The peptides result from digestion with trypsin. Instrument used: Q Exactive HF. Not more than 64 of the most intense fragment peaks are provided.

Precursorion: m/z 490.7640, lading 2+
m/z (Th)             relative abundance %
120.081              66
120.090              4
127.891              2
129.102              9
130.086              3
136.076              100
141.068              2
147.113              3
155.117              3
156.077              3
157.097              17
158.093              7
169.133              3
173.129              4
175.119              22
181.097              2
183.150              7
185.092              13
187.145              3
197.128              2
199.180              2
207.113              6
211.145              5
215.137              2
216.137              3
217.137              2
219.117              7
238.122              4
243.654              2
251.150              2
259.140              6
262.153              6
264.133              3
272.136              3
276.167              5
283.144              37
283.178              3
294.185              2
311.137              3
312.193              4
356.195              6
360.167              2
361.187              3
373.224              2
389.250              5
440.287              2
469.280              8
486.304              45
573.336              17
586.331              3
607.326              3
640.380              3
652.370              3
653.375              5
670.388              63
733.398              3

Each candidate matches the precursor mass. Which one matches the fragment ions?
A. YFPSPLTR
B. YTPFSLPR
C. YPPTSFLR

Answer A: YFPSPLTR.

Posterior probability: 99%
Explained peaks: 175.119 y1, 276.167 y2, 389.250 y3, 486.304 y4, 243.654 y4(2+), 573.336 y5, 670.388 y6, 311.137 b2, 158.093 y1-NH3, 259.140 y2-NH3, 469.280 y4-NH3, 652.370 y6-H2O, 283.144 a2, 157.097 int PS-CO, 183.150 int PL-CO, 185.092 int PS, 187.145 int LT-CO, 197.128 int LT-H2O, 211.145 int PL, 215.137 int LT, 312.193 int PLT, 120.081 Imm-F, 136.076 Imm-Y